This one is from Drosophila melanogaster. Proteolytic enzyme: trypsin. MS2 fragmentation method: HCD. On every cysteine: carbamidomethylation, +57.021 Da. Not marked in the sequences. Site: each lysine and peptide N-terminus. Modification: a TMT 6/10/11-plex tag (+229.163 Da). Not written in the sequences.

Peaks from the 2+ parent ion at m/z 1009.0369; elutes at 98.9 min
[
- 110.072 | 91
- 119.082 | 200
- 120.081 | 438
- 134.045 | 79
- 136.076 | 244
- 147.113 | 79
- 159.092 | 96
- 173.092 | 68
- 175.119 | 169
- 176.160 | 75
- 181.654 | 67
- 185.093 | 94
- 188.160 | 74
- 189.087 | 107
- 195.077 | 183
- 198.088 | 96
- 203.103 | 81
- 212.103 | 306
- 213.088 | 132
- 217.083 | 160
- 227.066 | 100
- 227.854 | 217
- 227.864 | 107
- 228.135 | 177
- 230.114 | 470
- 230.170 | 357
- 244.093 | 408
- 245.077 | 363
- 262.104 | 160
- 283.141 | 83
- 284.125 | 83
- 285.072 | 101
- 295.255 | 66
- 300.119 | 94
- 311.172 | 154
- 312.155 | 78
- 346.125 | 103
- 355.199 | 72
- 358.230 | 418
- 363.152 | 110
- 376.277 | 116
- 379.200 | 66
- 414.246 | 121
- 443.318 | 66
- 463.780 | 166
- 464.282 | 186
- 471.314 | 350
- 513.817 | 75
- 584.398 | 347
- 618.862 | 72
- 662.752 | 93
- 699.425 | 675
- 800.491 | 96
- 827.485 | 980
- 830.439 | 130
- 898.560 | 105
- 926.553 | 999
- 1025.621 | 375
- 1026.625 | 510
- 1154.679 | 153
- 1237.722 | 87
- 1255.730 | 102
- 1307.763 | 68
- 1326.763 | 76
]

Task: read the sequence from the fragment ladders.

Converting the precursor at m/z 1009.0369 (2+) to neutral mass gives 2016.059 Da.

y series, C-terminal residue first, counted from water plus a proton (19.018):
y1 134.045: +115.027 = D
y2 262.104: +128.059 = Q
y3 363.152: +101.048 = T
Interval from the last y ion to the full peptide (MH+): 1653.91 = a gap, not read here

b ladder (N-terminus first), start = proton (1.007):
b1 358.230: +357.223 = Q with the terminal +229.16
b2 471.314: +113.084 = L/I
b3 584.398: +113.084 = L/I
b4 699.425: +115.027 = D
b5 827.485: +128.060 = Q
b6 926.553: +99.068 = V
b7 1025.621: +99.068 = V

Between the cleavages of b 1025.621 and y 363.152, by the precursor mass: 629.30 = a gap, not read here

Partial sequence: QLLDQVV[gap 629.30]TQD. Any L could be I.

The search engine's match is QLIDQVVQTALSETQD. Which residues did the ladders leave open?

- QTALSE: calculated 629.302, observed 629.30
The whole peptide comes to 2016.058 Da, against 2016.059 measured.

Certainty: very high, 99%
Fragment assignments: 926.553 [b6] | 827.485 [b5] | 699.425 [b4] | 230.114 [internal QT] | 358.230 [b1] | 244.093 [y2-H2O] | 1025.621 [b7] | 245.077 [y2-NH3] | 230.170 [intact tag] | 471.314 [b2] | 584.398 [b3] | 212.103 [internal QT-H2O] | 228.135 [internal QV] | 262.104 [y2] | 217.083 [internal SE] | 363.152 [y3] | 189.087 [internal SE-CO] | 898.560 [a6] | 346.125 [y3-NH3] | 134.045 [y1] | 173.092 [internal TA] | 1307.763 [b10-H2O] | 443.318 [a2]